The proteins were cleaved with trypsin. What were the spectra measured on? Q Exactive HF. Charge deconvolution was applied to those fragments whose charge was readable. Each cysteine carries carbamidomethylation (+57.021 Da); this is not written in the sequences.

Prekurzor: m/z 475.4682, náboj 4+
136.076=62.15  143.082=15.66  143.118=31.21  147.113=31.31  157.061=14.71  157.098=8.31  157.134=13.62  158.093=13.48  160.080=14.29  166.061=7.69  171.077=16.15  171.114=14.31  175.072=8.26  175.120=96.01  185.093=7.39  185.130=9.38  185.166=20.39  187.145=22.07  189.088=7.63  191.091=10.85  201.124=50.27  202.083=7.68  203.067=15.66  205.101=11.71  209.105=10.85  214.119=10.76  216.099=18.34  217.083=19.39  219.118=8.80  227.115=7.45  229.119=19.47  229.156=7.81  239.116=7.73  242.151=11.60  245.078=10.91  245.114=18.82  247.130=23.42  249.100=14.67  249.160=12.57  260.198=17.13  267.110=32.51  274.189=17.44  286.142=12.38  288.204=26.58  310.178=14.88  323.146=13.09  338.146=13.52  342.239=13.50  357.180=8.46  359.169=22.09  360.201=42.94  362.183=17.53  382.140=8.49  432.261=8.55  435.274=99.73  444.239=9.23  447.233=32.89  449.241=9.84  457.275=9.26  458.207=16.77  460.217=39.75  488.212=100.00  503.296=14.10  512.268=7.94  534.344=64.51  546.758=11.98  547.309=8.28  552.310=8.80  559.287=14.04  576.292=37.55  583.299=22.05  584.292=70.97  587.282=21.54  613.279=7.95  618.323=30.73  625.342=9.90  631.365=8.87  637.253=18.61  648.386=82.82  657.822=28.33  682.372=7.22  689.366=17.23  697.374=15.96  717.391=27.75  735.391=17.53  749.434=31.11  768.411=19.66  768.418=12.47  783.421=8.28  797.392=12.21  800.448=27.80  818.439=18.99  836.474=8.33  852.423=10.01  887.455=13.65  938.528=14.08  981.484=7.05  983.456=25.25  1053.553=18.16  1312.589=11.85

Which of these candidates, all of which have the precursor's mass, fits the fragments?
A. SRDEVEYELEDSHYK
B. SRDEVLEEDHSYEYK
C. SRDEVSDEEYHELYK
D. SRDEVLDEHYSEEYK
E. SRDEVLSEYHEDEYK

C fits best.

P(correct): 0.90
Ions assigned: Y immonium at 136.076, y1 at 147.113, b2-NH3 at 227.115, y2 at 310.178, b3 at 359.169, a4 at 460.217, b4 at 488.212, y8-H2O++ at 546.758, y4 at 552.310, a5 at 559.287, b5 at 587.282, y9++ at 613.279, y5 at 689.366, y6 at 852.423, y7 at 981.484, y10 at 1312.589